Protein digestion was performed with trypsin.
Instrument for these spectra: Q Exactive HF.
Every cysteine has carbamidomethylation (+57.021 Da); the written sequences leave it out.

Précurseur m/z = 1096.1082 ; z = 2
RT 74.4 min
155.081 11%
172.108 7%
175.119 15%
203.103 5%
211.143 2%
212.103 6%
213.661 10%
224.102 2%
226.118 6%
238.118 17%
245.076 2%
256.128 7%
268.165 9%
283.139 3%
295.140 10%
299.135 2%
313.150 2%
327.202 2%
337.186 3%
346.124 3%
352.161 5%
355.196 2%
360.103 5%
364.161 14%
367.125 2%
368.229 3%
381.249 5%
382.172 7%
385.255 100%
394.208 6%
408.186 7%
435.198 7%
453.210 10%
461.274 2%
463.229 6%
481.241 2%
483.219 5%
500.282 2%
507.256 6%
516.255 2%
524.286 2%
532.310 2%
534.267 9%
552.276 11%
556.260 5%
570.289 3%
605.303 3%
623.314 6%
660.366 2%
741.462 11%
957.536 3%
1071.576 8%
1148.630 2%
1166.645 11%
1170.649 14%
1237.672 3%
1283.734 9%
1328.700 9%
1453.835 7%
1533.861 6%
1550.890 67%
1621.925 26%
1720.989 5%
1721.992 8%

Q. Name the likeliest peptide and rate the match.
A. ASGPGTVAPGLIVNSELKDPLR, confident, 98%

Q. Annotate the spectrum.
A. 385.255 y3, 1550.890 y14, 1621.925 y15, 238.118 internal PGT-H2O, 175.119 y1, 1170.649 y10, 552.276 b7-H2O, 155.081 internal GP, 741.462 y6, 295.140 b4-H2O, 453.210 b6-H2O, 268.165 internal VAP, 1283.734 y11, 1071.576 y9, 1721.992 y16 M+1, 1453.835 y13, 256.128 internal PGT, 226.118 internal APG, 1533.861 y14-NH3, 623.314 b8-H2O, 212.103 internal GPG, 352.161 b5-H2O, 1720.989 y16, 381.249 internal PGLI, 957.536 y8, 570.289 b7, 368.229 y3-NH3, 313.150 b4, 327.202 internal IVN, 500.282 y4, 299.135 internal SGPG, 355.196 internal PGTV, 211.143 internal PL

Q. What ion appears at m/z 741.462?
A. The peak at m/z 741.462 is y6: the last 6 residues (LKDPLR), charge 1+.

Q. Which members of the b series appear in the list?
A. b4 and b7.

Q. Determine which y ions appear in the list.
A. y1, y3, y4, y6, y8, y9, y10, y11, y13, y14, y15 and y16.